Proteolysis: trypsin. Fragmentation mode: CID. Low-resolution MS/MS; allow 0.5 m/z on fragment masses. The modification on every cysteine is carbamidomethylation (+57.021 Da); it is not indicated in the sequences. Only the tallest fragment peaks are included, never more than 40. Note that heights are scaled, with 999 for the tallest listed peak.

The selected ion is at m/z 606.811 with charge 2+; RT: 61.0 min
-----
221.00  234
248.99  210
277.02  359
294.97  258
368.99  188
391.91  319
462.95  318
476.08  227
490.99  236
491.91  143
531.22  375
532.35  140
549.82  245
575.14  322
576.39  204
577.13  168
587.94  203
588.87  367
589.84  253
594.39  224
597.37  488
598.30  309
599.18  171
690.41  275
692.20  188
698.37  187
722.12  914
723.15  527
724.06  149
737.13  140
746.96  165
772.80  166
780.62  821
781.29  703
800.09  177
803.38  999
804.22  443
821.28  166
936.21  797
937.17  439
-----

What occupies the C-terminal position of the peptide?
Lysine, i.e. K.

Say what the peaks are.
y6 722.12, y8 936.21, y6 M+1 723.15, p-H2O²⁺ 597.37, y8 M+1 937.17, b2 277.02, y5 575.14, b3 391.91, b4 490.99, y4 476.08, a2 248.99, y7 821.28, b6 737.13

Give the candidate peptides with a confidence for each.
FEDVFVDTLK
Probability correct: 99%